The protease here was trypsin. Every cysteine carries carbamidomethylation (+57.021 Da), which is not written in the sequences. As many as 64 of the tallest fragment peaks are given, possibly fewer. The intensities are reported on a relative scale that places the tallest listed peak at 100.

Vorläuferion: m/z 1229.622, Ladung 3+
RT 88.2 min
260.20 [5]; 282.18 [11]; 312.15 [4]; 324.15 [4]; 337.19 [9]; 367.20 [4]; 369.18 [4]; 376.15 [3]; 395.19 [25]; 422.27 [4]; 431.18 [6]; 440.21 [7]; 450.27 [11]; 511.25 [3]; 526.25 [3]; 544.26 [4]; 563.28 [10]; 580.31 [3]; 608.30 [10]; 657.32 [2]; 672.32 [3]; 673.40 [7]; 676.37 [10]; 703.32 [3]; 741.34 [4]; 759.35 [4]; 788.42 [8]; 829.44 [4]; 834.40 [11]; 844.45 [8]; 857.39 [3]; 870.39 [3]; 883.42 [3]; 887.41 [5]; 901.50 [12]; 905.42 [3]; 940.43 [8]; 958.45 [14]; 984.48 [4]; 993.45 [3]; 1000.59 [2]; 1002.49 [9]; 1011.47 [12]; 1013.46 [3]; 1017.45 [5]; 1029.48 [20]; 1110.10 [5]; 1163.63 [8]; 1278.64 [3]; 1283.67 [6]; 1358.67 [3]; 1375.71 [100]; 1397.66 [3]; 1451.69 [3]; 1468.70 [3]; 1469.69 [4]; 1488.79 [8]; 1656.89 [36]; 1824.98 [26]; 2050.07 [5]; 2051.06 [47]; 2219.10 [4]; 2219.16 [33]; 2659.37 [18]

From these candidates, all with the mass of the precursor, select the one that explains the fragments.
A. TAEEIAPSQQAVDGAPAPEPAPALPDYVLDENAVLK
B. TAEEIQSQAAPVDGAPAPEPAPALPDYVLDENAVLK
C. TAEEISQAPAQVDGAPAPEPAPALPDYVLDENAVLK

B, peptide TAEEIQSQAAPVDGAPAPEPAPALPDYVLDENAVLK. Matched fragment ions of the b and y series: 17 for A, 22 for B and 18 for C.

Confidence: very strong, 99%
Fragment ions:
1375.71	y12
2051.06	y19
1656.89	y15
2219.16	y21
1824.98	y17
395.19	internal PAPE
1029.48	b10
958.45	b9
1011.47	b10-H2O
901.50	y8
450.27	internal PAPAL
282.18	internal PAL
563.28	internal PAPEPA
337.19	internal APAP
1163.63	y10
1488.79	y13
940.43	b9-H2O
788.42	y7
673.40	y6
440.21	internal PVDGA
431.18	b4
887.41	b8
260.20	y2
1110.10	y21^2+
544.26	b5
312.15	internal PVD
741.34	b7-H2O
324.15	internal PEP
369.18	internal PVDG
759.35	b7
1451.69	b15-NH3
672.32	b6
1397.66	b14
1468.70	b15
870.39	b8-NH3
1358.67	y12-NH3
1278.64	y11
526.25	b5-H2O
376.15	internal PDY
657.32	internal PALPDY